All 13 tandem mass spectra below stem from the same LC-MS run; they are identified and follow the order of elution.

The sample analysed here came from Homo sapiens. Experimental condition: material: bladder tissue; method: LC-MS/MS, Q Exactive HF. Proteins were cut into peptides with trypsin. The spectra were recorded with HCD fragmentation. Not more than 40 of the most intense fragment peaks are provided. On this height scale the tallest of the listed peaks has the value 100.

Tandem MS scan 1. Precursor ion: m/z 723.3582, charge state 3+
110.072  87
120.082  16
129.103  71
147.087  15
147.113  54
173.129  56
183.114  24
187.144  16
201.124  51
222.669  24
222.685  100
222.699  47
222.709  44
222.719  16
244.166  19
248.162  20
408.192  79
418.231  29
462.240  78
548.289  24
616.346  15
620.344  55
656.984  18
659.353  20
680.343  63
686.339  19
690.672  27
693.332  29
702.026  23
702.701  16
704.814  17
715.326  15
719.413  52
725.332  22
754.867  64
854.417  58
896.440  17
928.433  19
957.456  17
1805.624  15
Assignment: VTLM(+15.99)AQHGSDQHQVLVC(+57.02)TK (99%)
Calculated monoisotopic mass: 2167.0514 Da
Species: Homo sapiens
Precursor neutral mass: 2167.053 Da
Fragment ions: 110.072: imm(H), 129.103: y1-H2O, 147.113: y1, 173.129: a2, 183.114: b2-H2O, 201.124: b2, 248.162: y2, 408.192: y3, 548.289: y9-NH3²⁺, 620.344: y5, 686.339: y12²⁺, 702.026: p-CH4SO³⁺, 719.413: y6, 725.332: b13²⁺, 754.867: y13²⁺, 854.417: b8

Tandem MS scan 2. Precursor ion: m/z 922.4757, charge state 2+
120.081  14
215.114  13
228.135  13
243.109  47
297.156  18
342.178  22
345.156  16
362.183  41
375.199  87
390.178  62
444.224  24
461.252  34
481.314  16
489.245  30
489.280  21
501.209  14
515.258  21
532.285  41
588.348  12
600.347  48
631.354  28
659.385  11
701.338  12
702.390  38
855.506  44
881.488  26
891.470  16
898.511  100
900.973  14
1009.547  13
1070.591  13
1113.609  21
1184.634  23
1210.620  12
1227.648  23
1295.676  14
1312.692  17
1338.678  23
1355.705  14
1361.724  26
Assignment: GGGAFVQNSQPVAVR(+0.98)GGGGK (99%)
Calculated monoisotopic mass: 1842.9337 Da
Species: Homo sapiens
Precursor neutral mass: 1842.937 Da
Fragment ions: 120.081: imm(F), 215.114: a4, 228.135: VQ internal, 243.109: b4, 342.178: VQN internal, 362.183: a5, 375.199: y5, 390.178: b5, 461.252: a6, 489.245: b6, 515.258: y6-NH3, 532.285: y6, 631.354: y7, 702.390: y8, 881.488: y10-NH3, 898.511: y10, 1009.547: y11-NH3, 1113.609: y12, 1210.620: y13-NH3, 1227.648: y13, 1338.678: y14-NH3, 1355.705: y14

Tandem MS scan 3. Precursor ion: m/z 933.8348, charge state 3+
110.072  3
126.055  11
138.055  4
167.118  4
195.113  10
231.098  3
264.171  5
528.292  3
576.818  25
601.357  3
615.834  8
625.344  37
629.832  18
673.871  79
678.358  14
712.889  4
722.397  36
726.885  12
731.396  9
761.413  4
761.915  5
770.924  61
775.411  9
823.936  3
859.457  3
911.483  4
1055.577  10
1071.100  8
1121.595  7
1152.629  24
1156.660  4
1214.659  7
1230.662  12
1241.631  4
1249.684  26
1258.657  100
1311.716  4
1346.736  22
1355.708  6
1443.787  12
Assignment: TEEQGIPRPLHPPPPPPVQPPQHPR as its M+1 isotope (90%)
Calculated monoisotopic mass: 2797.4776 Da
Species: Homo sapiens
Precursor neutral mass: 2798.483 Da (M+1 peak)
Fragment ions: 110.072: imm(H), 167.118: PP-CO internal, 195.113: PP internal, 231.098: b2, 528.292: y9²⁺, 576.818: y10²⁺, 601.357: PRPLH internal, 625.344: y11²⁺, 629.832: b11²⁺, 673.871: y12²⁺, 678.358: b12²⁺, 722.397: y13²⁺, 726.885: b13²⁺, 731.396: y6, 770.924: y14²⁺, 775.411: b14²⁺, 823.936: b15²⁺, 859.457: y7, 1055.577: y9, 1071.100: y19²⁺, 1121.595: b10, 1152.629: y10, 1230.662: a11, 1241.631: b11-NH3, 1249.684: y11, 1258.657: b11, 1346.736: y12, 1355.708: b12, 1443.787: y13

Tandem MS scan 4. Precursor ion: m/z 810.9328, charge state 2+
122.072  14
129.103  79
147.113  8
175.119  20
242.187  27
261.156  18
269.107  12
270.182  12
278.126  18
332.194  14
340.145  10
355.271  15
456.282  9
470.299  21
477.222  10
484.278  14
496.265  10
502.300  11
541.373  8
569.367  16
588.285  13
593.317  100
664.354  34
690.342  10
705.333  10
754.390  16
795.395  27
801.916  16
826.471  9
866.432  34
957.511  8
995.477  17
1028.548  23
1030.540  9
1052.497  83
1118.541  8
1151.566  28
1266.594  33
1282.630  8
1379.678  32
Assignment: LKLDVGEAMAPPSHR (99%)
Calculated monoisotopic mass: 1619.8454 Da
Species: Homo sapiens
Precursor neutral mass: 1619.851 Da
Fragment ions: 175.119: y1, 242.187: b2, 355.271: b3, 456.282: KLDV internal, 470.299: b4, 496.265: y4, 541.373: a5, 569.367: b5, 593.317: y5, 664.354: y6, 690.342: y13²⁺, 754.390: y14²⁺, 795.395: y7, 826.471: b8, 866.432: y8, 957.511: b9, 995.477: y9, 1028.548: b10, 1052.497: y10, 1151.566: y11, 1266.594: y12, 1379.678: y13

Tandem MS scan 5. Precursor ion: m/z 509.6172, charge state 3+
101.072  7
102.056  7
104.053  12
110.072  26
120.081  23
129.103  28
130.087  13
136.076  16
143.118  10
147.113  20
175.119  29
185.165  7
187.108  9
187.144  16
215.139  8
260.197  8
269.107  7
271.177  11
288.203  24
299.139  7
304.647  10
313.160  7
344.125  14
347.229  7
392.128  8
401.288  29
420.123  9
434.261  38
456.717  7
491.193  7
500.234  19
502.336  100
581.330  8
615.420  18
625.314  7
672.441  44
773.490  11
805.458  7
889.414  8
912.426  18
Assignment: KIHMDETGLTILR (99%)
Calculated monoisotopic mass: 1525.8286 Da
Species: Homo sapiens
Precursor neutral mass: 1525.830 Da
Fragment ions: 102.056: imm(E), 104.053: imm(M), 110.072: imm(H), 175.119: y1, 187.144: LT-CO internal, 215.139: LT internal, 269.107: HM internal, 271.177: y2-NH3, 288.203: y2, 304.647: b5-NH3²⁺, 313.160: b5²⁺, 401.288: y3, 456.717: b8²⁺, 502.336: y4, 615.420: y5, 625.314: b5, 672.441: y6, 773.490: y7, 912.426: b8

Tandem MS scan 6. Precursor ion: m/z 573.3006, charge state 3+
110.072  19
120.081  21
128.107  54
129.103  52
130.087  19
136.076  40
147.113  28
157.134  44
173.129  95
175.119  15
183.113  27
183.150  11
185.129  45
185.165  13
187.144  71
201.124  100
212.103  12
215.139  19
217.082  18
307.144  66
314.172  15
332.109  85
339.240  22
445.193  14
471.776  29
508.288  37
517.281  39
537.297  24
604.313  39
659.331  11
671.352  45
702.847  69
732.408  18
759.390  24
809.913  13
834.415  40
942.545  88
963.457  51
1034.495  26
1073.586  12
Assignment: VTISEDMPLKSPIC(+57.02)K (99%)
Calculated monoisotopic mass: 1716.8790 Da
Species: Homo sapiens
Precursor neutral mass: 1716.880 Da
Fragment ions: 129.103: y1-H2O, 130.087: y1-NH3, 147.113: y1, 173.129: a2, 183.113: b2-H2O, 187.144: TI-CO internal, 201.124: b2, 215.139: TI internal, 217.082: SE internal, 307.144: y2, 332.109: SED internal, 339.240: PLK internal, 445.193: ISED internal, 471.776: y8²⁺, 517.281: y4, 537.297: y9²⁺, 604.313: y5, 659.331: y11²⁺, 702.847: y12²⁺, 732.408: y6, 759.390: y13²⁺, 809.913: y14²⁺, 942.545: y8, 1073.586: y9

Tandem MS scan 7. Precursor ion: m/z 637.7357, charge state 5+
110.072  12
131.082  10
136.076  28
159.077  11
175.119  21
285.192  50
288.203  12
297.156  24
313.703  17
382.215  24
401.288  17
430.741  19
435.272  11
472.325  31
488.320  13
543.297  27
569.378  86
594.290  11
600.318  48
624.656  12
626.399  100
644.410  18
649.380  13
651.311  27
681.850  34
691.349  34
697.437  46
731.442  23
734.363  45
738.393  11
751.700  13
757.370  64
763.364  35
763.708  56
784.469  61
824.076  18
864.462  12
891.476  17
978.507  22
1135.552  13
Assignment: RLEIHGGPPQNYIASHTAEESLSAGPAILR (99%)
Calculated monoisotopic mass: 3183.6425 Da
Species: Homo sapiens
Precursor neutral mass: 3183.642 Da
Fragment ions: 110.072: imm(H), 131.082: AS-CO internal, 136.076: imm(Y), 159.077: AS internal, 175.119: y1, 285.192: y5²⁺, 288.203: y2, 297.156: AGPA internal, 313.703: y6²⁺, 382.215: b7²⁺, 401.288: y3, 430.741: b8²⁺, 472.325: y4, 543.297: b10²⁺, 569.378: y5, 600.318: b11²⁺, 624.656: b17³⁺, 626.399: y6, 649.380: b5, 681.850: b12²⁺, 691.349: b19³⁺, 697.437: y7, 734.363: b20³⁺, 738.393: b13²⁺, 784.469: y8, 1135.552: b21-H2O²⁺

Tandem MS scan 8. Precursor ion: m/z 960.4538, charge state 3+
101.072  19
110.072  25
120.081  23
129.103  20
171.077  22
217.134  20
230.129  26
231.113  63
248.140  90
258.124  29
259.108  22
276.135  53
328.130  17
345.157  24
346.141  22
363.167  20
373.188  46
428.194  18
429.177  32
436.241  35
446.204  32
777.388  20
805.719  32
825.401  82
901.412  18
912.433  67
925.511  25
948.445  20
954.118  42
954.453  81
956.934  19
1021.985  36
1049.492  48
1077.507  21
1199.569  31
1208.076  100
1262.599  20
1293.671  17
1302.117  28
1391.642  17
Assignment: QFSTPFQLQC(+57.02)HLENVHSPYESTTK as its M+1 isotope (90%)
Calculated monoisotopic mass: 2877.3392 Da
Species: Homo sapiens
Precursor neutral mass: 2878.340 Da (M+1 peak)
Fragment ions: 101.072: a1, 110.072: imm(H), 120.081: imm(F), 129.103: y1-H2O, 248.140: a2, 258.124: b2-H2O, 259.108: b2-NH3, 276.135: b2, 345.157: b3-H2O, 346.141: b3-NH3, 363.167: b3, 373.188: PFQ internal, 436.241: y4, 446.204: b4-H2O, 825.401: y7, 901.412: y15²⁺, 912.433: y8, 954.118: p-H2O³⁺, 954.453: p-NH3³⁺, 956.934: y16-NH3²⁺, 1021.985: y17²⁺, 1049.492: y9, 1077.507: y18-NH3²⁺, 1199.569: y20-NH3²⁺, 1208.076: y20²⁺, 1262.599: y11, 1302.117: y22²⁺, 1391.642: y12

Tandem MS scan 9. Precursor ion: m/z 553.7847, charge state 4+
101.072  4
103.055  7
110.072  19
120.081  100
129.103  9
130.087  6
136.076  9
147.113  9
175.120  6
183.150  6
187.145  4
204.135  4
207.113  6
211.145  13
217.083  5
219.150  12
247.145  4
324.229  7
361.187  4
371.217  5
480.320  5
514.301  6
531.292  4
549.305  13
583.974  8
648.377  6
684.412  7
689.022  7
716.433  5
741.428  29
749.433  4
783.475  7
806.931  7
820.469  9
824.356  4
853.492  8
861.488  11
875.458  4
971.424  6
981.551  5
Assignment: FSEVHGAENFIQHNLQTLK (90%)
Calculated monoisotopic mass: 2211.1073 Da
Species: Homo sapiens
Precursor neutral mass: 2211.110 Da
Fragment ions: 101.072: imm(Q), 110.072: imm(H), 120.081: imm(F), 129.103: y1-H2O, 130.087: y1-NH3, 147.113: y1, 207.113: a2, 217.083: SE internal, 583.974: y15³⁺, 689.022: y18³⁺, 716.433: y6, 806.931: y14²⁺, 853.492: y7, 875.458: y15²⁺, 971.424: b9, 981.551: y8

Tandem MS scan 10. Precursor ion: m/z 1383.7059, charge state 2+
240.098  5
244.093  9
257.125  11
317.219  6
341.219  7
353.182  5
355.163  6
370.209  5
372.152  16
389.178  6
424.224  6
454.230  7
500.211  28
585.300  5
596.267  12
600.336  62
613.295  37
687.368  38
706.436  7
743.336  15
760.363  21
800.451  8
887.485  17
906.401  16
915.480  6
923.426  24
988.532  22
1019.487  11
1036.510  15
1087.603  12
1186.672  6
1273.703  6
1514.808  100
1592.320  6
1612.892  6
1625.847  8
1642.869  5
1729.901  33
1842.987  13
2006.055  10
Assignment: NEQQLFYISQPGSSVVTSLSPGEAVK as its M+1 isotope (90%)
Calculated monoisotopic mass: 2764.3919 Da
Species: Homo sapiens
Precursor neutral mass: 2765.397 Da (M+1 peak)
Fragment ions: 244.093: b2, 257.125: QQ internal, 317.219: y3, 355.163: PGEA internal, 370.209: QQL internal, 372.152: b3, 424.224: LFY internal, 454.230: PGEAV internal, 500.211: b4, 585.300: a5, 596.267: b5-NH3, 600.336: y6, 613.295: b5, 687.368: y7, 743.336: b6-NH3, 760.363: b6, 800.451: y8, 887.485: y9, 906.401: b7-NH3, 923.426: b7, 988.532: y10, 1019.487: b8-NH3, 1036.510: b8, 1087.603: y11, 1186.672: y12, 1273.703: y13, 1514.808: y16, 1625.847: y17-NH3, 1642.869: y17, 1729.901: y18, 1842.987: y19, 2006.055: y20

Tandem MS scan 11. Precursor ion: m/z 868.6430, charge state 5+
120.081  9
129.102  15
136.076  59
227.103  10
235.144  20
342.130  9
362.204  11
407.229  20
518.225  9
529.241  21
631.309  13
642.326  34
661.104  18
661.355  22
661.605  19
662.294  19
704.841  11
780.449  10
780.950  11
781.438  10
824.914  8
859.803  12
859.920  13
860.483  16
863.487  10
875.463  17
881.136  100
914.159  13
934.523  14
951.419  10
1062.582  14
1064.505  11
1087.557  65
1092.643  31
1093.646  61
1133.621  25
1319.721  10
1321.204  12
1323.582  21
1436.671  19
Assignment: VTSTDHYFLSDGLYVPEDQLENQKPLQLDVIM(+15.99)VKPYK (90%)
Calculated monoisotopic mass: 4338.1770 Da
Species: Homo sapiens
Precursor neutral mass: 4338.179 Da
Fragment ions: 120.081: imm(F), 129.102: y1-H2O, 136.076: imm(Y), 342.130: PED internal, 407.229: y3, 662.294: b12²⁺, 780.449: y13²⁺, 780.950: y13²⁺+i, 881.136: y22³⁺, 914.159: y23³⁺, 951.419: b8, 1064.505: b9, 1321.204: y22²⁺, 1323.582: b12, 1436.671: b13

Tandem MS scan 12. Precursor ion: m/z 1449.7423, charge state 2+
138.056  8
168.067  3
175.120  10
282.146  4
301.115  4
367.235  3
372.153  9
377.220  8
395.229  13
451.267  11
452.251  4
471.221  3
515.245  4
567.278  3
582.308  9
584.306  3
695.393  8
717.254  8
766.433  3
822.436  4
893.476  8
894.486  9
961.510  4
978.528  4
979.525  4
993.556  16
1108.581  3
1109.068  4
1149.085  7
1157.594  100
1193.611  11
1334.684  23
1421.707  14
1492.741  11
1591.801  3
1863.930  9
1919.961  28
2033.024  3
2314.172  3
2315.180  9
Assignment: VLNGEAPPSLGPSSVASPEDVQALMYLR as its M+1 isotope (90%)
Calculated monoisotopic mass: 2896.4641 Da
Species: Homo sapiens
Precursor neutral mass: 2897.470 Da (M+1 peak)
Fragment ions: 175.120: y1, 282.146: PPS internal, 301.115: NGE internal, 372.153: NGEA internal, 395.229: PPSL internal, 451.267: y3, 452.251: PPSLG internal, 567.278: b6-NH3, 582.308: y4, 584.306: b6, 695.393: y5, 766.433: y6, 894.486: y7, 961.510: b10-NH3, 978.528: b10, 979.525: b10+i, 993.556: y8, 1108.581: y9, 1109.068: y21²⁺, 1149.085: y22-NH3²⁺, 1157.594: y22²⁺, 1334.684: y11, 1421.707: y12, 1492.741: y13, 1591.801: y14, 1919.961: y18, 2033.024: y19, 2314.172: y22, 2315.180: y22+i

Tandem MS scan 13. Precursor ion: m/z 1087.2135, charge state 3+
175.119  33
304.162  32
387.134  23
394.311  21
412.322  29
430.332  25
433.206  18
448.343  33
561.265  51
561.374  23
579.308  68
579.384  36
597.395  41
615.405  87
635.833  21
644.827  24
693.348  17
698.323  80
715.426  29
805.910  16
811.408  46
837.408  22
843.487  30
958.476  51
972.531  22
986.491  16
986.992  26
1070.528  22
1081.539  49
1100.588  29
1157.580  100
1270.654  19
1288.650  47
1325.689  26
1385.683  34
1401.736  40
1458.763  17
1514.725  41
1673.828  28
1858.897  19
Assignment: RGIQFLQEQGMLGTSVEDIAQFLHQEER (99%)
Calculated monoisotopic mass: 3258.6092 Da
Species: Homo sapiens
Precursor neutral mass: 3258.619 Da
Fragment ions: 175.119: y1, 304.162: y2, 433.206: y3, 561.265: y4, 579.308: b10²⁺, 635.833: y10²⁺, 644.827: b11²⁺, 693.348: y11²⁺, 698.323: y5, 715.426: b6, 811.408: y6, 843.487: b7, 958.476: y7, 972.531: b8, 986.491: y17²⁺, 986.992: y17²⁺+i, 1081.539: p-NH3³⁺, 1100.588: b9, 1157.580: y9, 1270.654: y10, 1288.650: b11, 1385.683: y11, 1401.736: b12, 1458.763: b13, 1514.725: y12, 1858.897: y16